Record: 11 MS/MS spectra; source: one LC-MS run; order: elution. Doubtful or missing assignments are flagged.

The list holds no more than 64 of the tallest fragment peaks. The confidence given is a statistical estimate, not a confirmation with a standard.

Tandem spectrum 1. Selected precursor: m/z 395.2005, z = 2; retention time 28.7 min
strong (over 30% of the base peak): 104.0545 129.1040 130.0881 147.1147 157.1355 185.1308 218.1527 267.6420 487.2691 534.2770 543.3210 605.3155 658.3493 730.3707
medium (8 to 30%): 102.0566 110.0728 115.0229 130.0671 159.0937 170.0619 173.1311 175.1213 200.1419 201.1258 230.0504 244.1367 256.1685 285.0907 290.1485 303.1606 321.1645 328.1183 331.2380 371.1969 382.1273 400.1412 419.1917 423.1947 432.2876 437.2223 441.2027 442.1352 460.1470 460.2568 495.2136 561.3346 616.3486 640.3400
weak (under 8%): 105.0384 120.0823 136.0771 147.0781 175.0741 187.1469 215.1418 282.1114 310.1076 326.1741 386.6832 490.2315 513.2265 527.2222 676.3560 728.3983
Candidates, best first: not identified
Measured neutral mass: 788.386 Da

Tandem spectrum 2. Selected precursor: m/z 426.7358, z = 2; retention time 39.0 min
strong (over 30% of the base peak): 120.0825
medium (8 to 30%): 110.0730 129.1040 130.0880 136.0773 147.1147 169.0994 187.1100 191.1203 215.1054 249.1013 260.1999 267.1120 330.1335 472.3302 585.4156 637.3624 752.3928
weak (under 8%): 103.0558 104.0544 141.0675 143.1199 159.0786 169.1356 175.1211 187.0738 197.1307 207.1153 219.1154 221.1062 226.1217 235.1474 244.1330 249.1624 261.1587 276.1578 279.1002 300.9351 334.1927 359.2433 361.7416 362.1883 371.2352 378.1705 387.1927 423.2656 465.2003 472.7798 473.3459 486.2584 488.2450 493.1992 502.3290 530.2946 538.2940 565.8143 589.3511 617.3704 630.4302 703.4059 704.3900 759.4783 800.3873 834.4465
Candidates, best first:
* VDVDYIK picked at isotope +1 (99%)
Measured neutral mass: 851.457 Da (M+1 peak)
Order not shown by the fragments: none
Peak identities: 147.1147 is y1, 260.1999 is y2, 423.2656 is y3, 538.2940 is y4, 637.3624 is y5, 752.3928 is y6, 215.1054 is b2, 129.1040 is y1-18, 130.0880 is y1-17, 187.1100 is a2, 330.1335 is int DVD, 378.1705 is int VDY, 493.1992 is int DVDY, 136.0773 is Y immonium

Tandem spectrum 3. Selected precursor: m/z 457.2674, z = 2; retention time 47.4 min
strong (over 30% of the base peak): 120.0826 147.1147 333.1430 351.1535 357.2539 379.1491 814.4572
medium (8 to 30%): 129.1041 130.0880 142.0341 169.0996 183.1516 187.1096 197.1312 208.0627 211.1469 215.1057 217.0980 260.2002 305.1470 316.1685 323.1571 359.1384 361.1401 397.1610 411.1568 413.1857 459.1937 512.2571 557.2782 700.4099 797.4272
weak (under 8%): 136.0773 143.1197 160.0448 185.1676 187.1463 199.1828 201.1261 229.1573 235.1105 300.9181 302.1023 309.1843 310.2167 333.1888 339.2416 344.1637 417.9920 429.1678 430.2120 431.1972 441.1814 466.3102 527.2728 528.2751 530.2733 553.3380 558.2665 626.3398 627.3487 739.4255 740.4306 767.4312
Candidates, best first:
* VD(-h2o)FNVPIK (85%)
Measured neutral mass: 912.520 Da
Order not shown by the fragments: D2-F3, N4-V5
Peak identities: 147.1147 is y1, 260.2002 is y2, 357.2539 is y3, 814.4572 is y7, 344.1637 is b3, 557.2782 is b5, 129.1041 is y1-18, 130.0880 is y1-17, 339.2416 is y3-18, 553.3380 is y5-17, 700.4099 is y6-17, 797.4272 is y7-17, 441.1814 is b4-17, 169.0996 is a2, 316.1685 is a3, 310.2167 is int VPI, 359.1384 is int D(-h2o)FN, 120.0826 is F immonium

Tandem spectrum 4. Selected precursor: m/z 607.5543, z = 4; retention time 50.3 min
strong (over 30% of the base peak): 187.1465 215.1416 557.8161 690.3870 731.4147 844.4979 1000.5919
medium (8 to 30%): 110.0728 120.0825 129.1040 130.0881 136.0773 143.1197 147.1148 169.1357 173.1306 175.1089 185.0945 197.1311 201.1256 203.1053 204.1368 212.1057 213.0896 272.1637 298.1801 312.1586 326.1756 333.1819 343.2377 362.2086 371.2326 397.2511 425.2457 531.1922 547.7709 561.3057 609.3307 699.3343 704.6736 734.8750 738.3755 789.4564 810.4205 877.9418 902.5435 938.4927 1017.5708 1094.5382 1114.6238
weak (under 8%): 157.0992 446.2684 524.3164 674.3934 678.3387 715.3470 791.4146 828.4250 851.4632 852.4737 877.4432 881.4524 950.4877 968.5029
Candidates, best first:
* TTIPN(deam)MGEINFIHELSETNHK picked at isotope +1 (85%)
* TTIPNMGEINFIHELSETNHK picked at isotope +2 (5%)
Measured neutral mass: 2426.188 Da (M+1 peak)
Order not shown by the fragments: I3-E8, N10-I12, H13-E14, S16-H20
Peak identities for the leading candidate: 147.1148 is y1, 715.3470 is y6, 828.4250 is y7, 1094.5382 is y9, 547.7709 is y9^2+, 734.8750 is y12^2+, 791.4146 is y13^2+, 203.1053 is b2, 129.1040 is y1-18, 130.0881 is y1-17, 810.4205 is y7-18, 185.0945 is b2-18, 298.1801 is b3-18, 175.1089 is a2, 110.0728 is H immonium, 120.0825 is F immonium

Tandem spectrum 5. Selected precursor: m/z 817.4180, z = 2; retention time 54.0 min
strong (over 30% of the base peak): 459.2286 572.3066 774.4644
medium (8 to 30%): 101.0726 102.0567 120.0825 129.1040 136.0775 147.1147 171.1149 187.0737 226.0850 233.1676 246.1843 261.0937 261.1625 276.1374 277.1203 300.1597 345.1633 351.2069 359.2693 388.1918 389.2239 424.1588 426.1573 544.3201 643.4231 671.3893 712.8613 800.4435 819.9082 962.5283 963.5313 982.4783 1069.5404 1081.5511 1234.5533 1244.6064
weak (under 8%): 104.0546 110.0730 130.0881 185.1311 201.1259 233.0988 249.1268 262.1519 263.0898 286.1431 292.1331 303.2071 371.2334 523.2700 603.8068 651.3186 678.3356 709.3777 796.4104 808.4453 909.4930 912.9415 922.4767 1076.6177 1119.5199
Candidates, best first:
* LFQYVGESQFMGVK picked at isotope +1 (99%)
Measured neutral mass: 1632.821 Da (M+1 peak)
Order not shown by the fragments: L1-F2, G6-E7, Q9-M11
Peak identities: 147.1147 is y1, 246.1843 is y2, 303.2071 is y3, 709.3777 is y6, 796.4104 is y7, 982.4783 is y9, 1081.5511 is y10, 1244.6064 is y11, 261.1625 is b2, 389.2239 is b3, 129.1040 is y1-18, 130.0881 is y1-17, 678.3356 is y12-17^2+, 233.1676 is a2, 286.1431 is int VGE, 101.0726 is Q immonium, 102.0567 is E immonium, 104.0546 is M immonium, 120.0825 is F immonium, 136.0775 is Y immonium

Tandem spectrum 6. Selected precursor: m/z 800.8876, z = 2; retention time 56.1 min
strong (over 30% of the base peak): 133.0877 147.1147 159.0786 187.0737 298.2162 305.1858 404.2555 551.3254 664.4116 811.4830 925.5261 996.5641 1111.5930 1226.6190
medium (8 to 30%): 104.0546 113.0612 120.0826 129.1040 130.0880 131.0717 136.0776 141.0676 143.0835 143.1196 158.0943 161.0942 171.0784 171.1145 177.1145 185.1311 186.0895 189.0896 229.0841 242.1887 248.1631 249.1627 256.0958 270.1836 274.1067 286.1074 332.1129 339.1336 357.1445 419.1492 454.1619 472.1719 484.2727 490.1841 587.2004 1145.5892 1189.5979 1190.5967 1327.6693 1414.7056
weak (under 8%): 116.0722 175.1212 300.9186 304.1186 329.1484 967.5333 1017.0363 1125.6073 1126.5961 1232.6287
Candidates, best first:
* N(deam)ASTDDANFLFVGTK (98%)
Measured neutral mass: 1599.761 Da
Order not shown by the fragments: N1-A2
Peak identities: 147.1147 is y1, 248.1631 is y2, 305.1858 is y3, 404.2555 is y4, 551.3254 is y5, 664.4116 is y6, 811.4830 is y7, 925.5261 is y8, 996.5641 is y9, 1111.5930 is y10, 1226.6190 is y11, 1327.6693 is y12, 1414.7056 is y13, 187.0737 is b2, 274.1067 is b3, 490.1841 is b5, 129.1040 is y1-18, 130.0880 is y1-17, 256.0958 is b3-18, 357.1445 is b4-18, 472.1719 is b5-18, 587.2004 is b6-18, 159.0786 is a2, 158.0943 is int AN-28, 161.0942 is int ST-28, 171.0784 is int ST-18, 186.0895 is int AN, 189.0896 is int ST, 286.1074 is int STD-18, 304.1186 is int STD, 332.1129 is int TDD, 419.1492 is int STDD, 120.0826 is F immonium

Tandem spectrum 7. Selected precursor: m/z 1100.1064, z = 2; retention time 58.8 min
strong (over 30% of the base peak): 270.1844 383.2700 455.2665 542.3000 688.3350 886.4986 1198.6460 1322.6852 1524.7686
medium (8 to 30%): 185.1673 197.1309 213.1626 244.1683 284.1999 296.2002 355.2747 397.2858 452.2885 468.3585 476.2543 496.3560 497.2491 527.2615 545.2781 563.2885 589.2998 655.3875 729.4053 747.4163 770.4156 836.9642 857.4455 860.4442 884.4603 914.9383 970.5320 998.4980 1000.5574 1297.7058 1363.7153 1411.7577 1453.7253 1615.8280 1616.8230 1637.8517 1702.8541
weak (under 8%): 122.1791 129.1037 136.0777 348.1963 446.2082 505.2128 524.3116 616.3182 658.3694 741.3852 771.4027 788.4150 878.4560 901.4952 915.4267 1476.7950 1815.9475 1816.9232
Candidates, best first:
* VIGLLSGM(ox)NVVELSDISPNPK picked at isotope +1 (99%)
Measured neutral mass: 2198.198 Da (M+1 peak)
Order not shown by the fragments: V1-I2, G7-M8, V11-E12, P18-N19, P20-K21
Peak identities: 244.1683 is y2, 455.2665 is y4, 542.3000 is y5, 655.3875 is y6, 770.4156 is y7, 857.4455 is y8, 970.5320 is y9, 1198.6460 is y11, 1297.7058 is y12, 1411.7577 is y13, 1615.8280 is y15, 1702.8541 is y16, 1815.9475 is y17, 213.1626 is b2, 270.1844 is b3, 383.2700 is b4, 496.3560 is b5, 901.4952 is b9, 1000.5574 is b10, 129.1037 is y1-18, 884.4603 is b9-17, 185.1673 is a2, 355.2747 is a4, 468.3585 is a5, 284.1999 is int IGL, 397.2858 is int IGLL, 1616.8230 is y15 isotope

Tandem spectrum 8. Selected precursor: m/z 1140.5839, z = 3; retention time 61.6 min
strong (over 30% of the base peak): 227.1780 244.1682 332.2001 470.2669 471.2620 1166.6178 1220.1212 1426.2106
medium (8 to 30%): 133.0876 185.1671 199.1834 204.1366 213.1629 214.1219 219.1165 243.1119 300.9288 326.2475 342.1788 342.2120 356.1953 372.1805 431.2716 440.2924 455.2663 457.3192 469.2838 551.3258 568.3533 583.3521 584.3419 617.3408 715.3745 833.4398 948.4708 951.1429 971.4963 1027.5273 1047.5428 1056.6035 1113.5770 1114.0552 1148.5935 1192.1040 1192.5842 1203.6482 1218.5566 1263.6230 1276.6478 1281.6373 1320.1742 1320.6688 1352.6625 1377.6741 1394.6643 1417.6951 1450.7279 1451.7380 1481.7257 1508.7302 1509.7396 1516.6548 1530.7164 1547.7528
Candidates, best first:
* ILVNQPDSIGGVGDIYTDAMRPSLTLGTGSWGK picked at isotope +1 (75%)
* ILVNQ(deam)PDSIGGVGDIYTDAMRPSLTLGTGSWGK (10%)
* ILVN(deam)QPDSIGGVGDIYTDAMRPSLTLGTGSWGK (5%)
Measured neutral mass: 3418.730 Da (M+1 peak)
Peak identities for the leading candidate: 204.1366 is y2, 1203.6482 is y12, 1027.5273 is y19^2+, 1113.5770 is y21^2+, 1220.1212 is y24^2+, 1276.6478 is y25^2+, 1320.1742 is y26^2+, 1377.6741 is y27^2+, 1426.2106 is y28^2+, 227.1780 is b2, 326.2475 is b3, 440.2924 is b4, 568.3533 is b5, 1417.6951 is y28-17^2+, 1481.7257 is y29-17^2+, 551.3258 is b5-17, 1148.5935 is b22-17^2+, 1192.1040 is b23-17^2+, 199.1834 is a2, 214.1219 is int GGV, 342.1788 is int VNQ, 455.2663 is int LVNQ, 1320.6688 is y26^2+ isotope

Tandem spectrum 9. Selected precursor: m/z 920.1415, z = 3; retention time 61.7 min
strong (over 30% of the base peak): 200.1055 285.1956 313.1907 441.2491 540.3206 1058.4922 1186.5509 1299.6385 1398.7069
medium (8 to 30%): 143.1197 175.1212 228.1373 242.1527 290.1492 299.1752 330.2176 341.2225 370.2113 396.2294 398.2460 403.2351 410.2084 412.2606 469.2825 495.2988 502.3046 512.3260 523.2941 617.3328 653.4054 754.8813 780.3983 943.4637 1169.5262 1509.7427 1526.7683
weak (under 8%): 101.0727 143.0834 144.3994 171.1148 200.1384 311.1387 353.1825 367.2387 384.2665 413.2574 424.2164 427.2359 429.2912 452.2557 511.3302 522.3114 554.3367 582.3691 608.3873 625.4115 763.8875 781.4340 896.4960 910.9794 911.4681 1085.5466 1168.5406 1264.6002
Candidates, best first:
* ISSSTLNDVIMDAIAINPTPSDN(deam)GRR (25%)
* ISSSTLN(deam)DVIMDAIAINPTPSDNGRR (10%)
Measured neutral mass: 2757.403 Da
Peak identities for the leading candidate: 175.1212 is y1, 1085.5466 is y20^2+

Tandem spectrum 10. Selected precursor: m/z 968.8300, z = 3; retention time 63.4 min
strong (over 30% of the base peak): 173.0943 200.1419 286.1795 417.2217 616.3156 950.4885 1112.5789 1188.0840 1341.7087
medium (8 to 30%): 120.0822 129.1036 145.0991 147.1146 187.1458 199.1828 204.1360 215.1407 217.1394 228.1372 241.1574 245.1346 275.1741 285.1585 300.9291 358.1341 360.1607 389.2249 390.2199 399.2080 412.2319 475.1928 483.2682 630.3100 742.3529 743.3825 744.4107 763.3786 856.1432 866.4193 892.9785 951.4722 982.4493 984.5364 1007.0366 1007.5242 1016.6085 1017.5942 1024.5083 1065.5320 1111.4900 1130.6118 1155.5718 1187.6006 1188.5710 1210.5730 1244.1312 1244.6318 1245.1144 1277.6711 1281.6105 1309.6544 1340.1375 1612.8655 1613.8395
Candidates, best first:
* TAIMIDDMIDTAGTITQGAQLIM(ox)AHGAK picked at isotope +1 (99%)
Measured neutral mass: 2903.468 Da (M+1 peak)
Order not shown by the fragments: T1-A2, I5-M8, T11-A12, G13-I15, T16-A19, Q20-I22, G26-A27
Peak identities: 147.1146 is y1, 275.1741 is y3, 412.2319 is y4, 483.2682 is y5, 630.3100 is y6, 984.5364 is y9, 1341.7087 is y13, 1612.8655 is y16, 892.9785 is y18^2+, 950.4885 is y19^2+, 1007.0366 is y20^2+, 1244.1312 is y24^2+, 1309.6544 is y25^2+, 173.0943 is b2, 286.1795 is b3, 417.2217 is b4, 129.1036 is y1-18, 200.1419 is y2-18, 399.2080 is b4-18, 742.3529 is b7-18, 145.0991 is a2, 389.2249 is a4, 187.1458 is int TI-28, 215.1407 is int TI, 217.1394 is int IM-28, 245.1346 is int IM, 360.1607 is int MID, 475.1928 is int MIDD, 1244.6318 is y24^2+ isotope

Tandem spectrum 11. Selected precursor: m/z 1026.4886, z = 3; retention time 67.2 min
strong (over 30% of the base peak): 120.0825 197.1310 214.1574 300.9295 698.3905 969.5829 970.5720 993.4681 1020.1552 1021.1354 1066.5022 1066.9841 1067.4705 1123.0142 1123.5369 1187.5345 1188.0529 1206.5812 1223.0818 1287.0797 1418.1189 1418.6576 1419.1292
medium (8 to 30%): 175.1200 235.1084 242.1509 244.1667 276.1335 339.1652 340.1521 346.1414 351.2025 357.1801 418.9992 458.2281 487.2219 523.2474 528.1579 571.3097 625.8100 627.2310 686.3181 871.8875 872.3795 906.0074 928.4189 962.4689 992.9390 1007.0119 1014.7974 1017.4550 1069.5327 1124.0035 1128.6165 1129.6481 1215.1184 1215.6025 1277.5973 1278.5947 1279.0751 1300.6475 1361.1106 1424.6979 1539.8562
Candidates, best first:
* QIDFQAELFEIFDDDEREQFGESLR picked at isotope +1 (80%)
* QIDFQ(deam)AELFEIFDDDEREQFGESLR (15%)
Measured neutral mass: 3076.444 Da (M+1 peak)
Peak identities for the leading candidate: 175.1200 is y1, 625.8100 is y10^2+, 871.8875 is y14^2+, 928.4189 is y15^2+, 992.9390 is y16^2+, 1066.5022 is y17^2+, 1123.0142 is y18^2+, 1187.5345 is y19^2+, 1223.0818 is y20^2+, 1418.1189 is y23^2+, 242.1509 is b2, 357.1801 is b3, 1287.0797 is b21^2+, 1278.5947 is y21-17^2+, 339.1652 is b3-18, 340.1521 is b3-17, 487.2219 is b4-17, 686.3181 is b6-17, 214.1574 is a2, 1020.1552 is precursor-18^3+, 120.0825 is F immonium

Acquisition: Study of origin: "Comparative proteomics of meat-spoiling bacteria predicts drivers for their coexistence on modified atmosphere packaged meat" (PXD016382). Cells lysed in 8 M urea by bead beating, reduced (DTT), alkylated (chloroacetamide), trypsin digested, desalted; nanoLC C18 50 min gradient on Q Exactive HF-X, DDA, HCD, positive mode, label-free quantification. Enzymatic digestion was performed using trypsin. For these measurements the instrument was Q Exactive HF-X and fragmentation was done by HCD.